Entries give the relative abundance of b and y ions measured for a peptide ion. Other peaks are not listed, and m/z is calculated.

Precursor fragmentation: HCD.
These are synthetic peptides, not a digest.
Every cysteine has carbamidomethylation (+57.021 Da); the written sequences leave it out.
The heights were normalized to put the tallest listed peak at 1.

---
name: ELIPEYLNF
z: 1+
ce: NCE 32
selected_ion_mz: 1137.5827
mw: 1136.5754
mass: [782.372,243.134,280.129,745.377,356.218,556.277,393.213,895.456,582.313,453.271,858.461,166.086]
ab: [1.000,0.887,0.512,0.430,0.246,0.144,0.108,0.076,0.052,0.035,0.032,0.028]
ion: ["y6","b2","y2","b6","b3","y4","y3","y7","b5","b4","b7","y1"]

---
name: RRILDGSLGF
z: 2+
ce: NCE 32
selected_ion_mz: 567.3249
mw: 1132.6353
mass: [327.706,223.108,166.086,539.378,484.785,654.405,399.733,456.275,480.245,336.192,595.272,356.217,313.210,968.564,423.224,708.356,426.294,911.542,977.541,711.426,821.440,798.458]
ab: [1.000,0.083,0.065,0.058,0.056,0.054,0.036,0.033,0.027,0.021,0.020,0.016,0.009,0.006,0.006,0.006,0.005,0.004,0.003,0.003,0.003,0.002]
ion: ["b5 2+","y2","y1","b4","b9 2+","b5","b7 2+","b8 2+","y5","y3","y6","b6 2+","b2","b9","y4","y7","b3","b8","y9","b6","y8","b7"]

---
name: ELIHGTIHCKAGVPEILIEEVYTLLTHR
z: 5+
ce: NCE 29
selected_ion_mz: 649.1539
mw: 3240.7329
mass: [687.375,630.830,630.833,821.922,743.917,708.874,878.464,903.505,609.340,413.226,740.441,526.310,585.979,548.284,800.459,243.134,935.006,639.394,566.311,623.673,496.280,452.256,576.989,175.119,458.586,864.980,1002.573,501.790,312.178,505.270,913.507,704.382,747.396,642.363,493.277,1260.652,1260.658,531.263,868.456,864.472,1131.616,661.368,661.370,356.218,757.401,659.340,533.975]
ab: [1.000,0.810,0.810,0.678,0.523,0.511,0.479,0.439,0.426,0.358,0.346,0.335,0.300,0.289,0.283,0.255,0.249,0.244,0.224,0.208,0.205,0.167,0.143,0.131,0.124,0.113,0.113,0.102,0.096,0.093,0.092,0.090,0.090,0.090,0.087,0.080,0.080,0.076,0.076,0.074,0.059,0.058,0.058,0.053,0.048,0.048,0.034]
ion: ["y11 2+","b11 2+","y10 2+","b15 2+","y12 2+","b13 2+","b16 2+","y7","y15 3+","y3","y6","y4","b16 3+","b15 3+","y13 2+","b2","b17 2+","y5","y9 2+","b17 3+","y12 3+","y7 2+","y14 3+","y1","y11 3+","y14 2+","y8","y8 2+","y2","b14 3+","y15 2+","b19 3+","b20 3+","y16 3+","b4","b11","y10","b9 2+","b23 3+","y22 3+","y9","b18 3+","y17 3+","b3","b14 2+","b12 2+","y13 3+"]

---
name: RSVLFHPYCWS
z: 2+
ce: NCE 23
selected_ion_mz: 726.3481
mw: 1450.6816
mass: [740.420,712.276,580.787,673.827,603.361,452.160,1000.536,500.772,849.335,292.129,456.293,615.223,1160.567,996.403,370.714,343.209,419.240,1109.487]
ab: [1.000,0.662,0.603,0.313,0.185,0.174,0.153,0.137,0.111,0.068,0.055,0.047,0.039,0.034,0.030,0.021,0.020,0.019]
ion: ["b6","y5","b9 2+","b10 2+","b5","y3","b8","b8 2+","y6","y2","b4","y4","b9","y7","b6 2+","b3","b7 2+","y8"]

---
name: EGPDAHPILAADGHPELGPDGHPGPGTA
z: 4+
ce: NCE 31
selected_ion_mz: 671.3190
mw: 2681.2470
mass: [499.251,876.900,1301.612,800.384,841.382,1038.511,933.442,962.433,693.331,345.177,191.103,805.863,651.310,804.376,453.209,1075.517,748.350,905.411,607.247,187.071,1169.546,808.358,832.735,1001.505,501.256,739.855,402.198,692.676,481.720,851.742,738.363,284.124,719.839,538.262]
ab: [1.000,0.381,0.372,0.326,0.266,0.236,0.216,0.214,0.193,0.180,0.171,0.138,0.138,0.125,0.125,0.123,0.118,0.113,0.108,0.092,0.087,0.082,0.080,0.065,0.058,0.055,0.050,0.046,0.039,0.038,0.033,0.033,0.032,0.026]
ion: ["y6","y19 2+","y14","y25 3+","y18 2+","y22 2+","y20 2+","y11","y8","y4","y2","y17 2+","y14 2+","b16 2+","y10 2+","y12","y16 2+","y10","b6","b2","b24 2+","y9","y26 3+","b10","b10 2+","b15 2+","y5","y22 3+","y11 2+","y27 3+","y23 3+","b3","y15 2+","y12 2+"]